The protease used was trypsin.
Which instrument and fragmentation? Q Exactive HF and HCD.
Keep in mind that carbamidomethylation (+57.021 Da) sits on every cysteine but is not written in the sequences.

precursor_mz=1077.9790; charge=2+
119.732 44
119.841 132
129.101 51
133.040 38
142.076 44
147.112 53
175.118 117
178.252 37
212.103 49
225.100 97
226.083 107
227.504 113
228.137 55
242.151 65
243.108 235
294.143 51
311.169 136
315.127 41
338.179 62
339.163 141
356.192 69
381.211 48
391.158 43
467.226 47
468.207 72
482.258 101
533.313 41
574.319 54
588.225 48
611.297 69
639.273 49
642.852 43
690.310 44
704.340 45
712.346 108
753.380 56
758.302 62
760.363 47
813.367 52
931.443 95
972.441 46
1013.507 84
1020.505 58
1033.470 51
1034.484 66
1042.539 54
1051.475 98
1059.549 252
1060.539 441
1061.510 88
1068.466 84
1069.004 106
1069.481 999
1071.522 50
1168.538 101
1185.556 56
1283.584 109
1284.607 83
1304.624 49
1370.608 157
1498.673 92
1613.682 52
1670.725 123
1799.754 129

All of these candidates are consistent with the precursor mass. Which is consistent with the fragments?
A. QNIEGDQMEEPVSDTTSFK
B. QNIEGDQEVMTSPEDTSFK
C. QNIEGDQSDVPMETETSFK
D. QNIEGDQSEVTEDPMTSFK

C fits best. b and y ions that find a matching peak: 10 for A, 10 for B, 16 for C and 11 for D.

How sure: very high, 99%
Ions assigned:
mz,ion
129.10,y1-H2O
147.11,y1
225.10,b2-H2O
226.08,b2-NH3
243.11,b2
338.18,b3-H2O
339.16,b3-NH3
356.19,b3
381.21,y3
467.23,b4-H2O
468.21,b4-NH3
482.26,y4
611.30,y5
639.27,b6-H2O
712.35,y6
972.44,y8
1051.48,y9-H2O
1068.47,b10-H2O
1069.48,y9
1168.54,y10
1283.58,y11
1370.61,y12
1498.67,y13
1613.68,y14
1670.73,y15
1799.75,y16